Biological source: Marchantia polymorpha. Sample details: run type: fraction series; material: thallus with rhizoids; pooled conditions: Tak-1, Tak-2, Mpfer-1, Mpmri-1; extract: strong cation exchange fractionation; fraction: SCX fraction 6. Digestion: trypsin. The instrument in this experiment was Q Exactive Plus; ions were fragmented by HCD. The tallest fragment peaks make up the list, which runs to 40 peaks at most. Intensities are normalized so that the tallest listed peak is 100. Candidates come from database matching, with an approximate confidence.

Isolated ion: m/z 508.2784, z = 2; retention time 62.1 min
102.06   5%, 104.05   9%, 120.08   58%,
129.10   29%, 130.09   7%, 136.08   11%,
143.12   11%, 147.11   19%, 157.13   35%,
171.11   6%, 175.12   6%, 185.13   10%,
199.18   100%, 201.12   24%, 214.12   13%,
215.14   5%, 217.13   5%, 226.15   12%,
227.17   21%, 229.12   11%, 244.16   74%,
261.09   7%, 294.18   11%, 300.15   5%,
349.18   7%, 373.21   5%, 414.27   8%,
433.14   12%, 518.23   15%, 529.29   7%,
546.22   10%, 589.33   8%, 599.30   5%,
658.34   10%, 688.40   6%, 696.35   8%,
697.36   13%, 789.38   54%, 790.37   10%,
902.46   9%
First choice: LIMEDGIPK 99%
Modifications: none
Error: +0.3 ppm
Share of listed intensity explained: 59%
Observed mass: 1014.542 Da
Residues whose order the peaks leave open: G6-I7
Matched peaks: 102.06: imm(E) | 104.05: imm(M) | 129.10: y1-H2O | 130.09: y1-NH3 | 143.12: int. GI-CO | 147.11: y1 | 171.11: int. GI | 199.18: a2 | 226.15: y2-H2O | 227.17: b2 | 244.16: y2 | 261.09: int. ME | 414.27: y4 | 433.14: int. MEDG | 529.29: y5 | 658.34: y6 | 789.38: y7 | 902.46: y8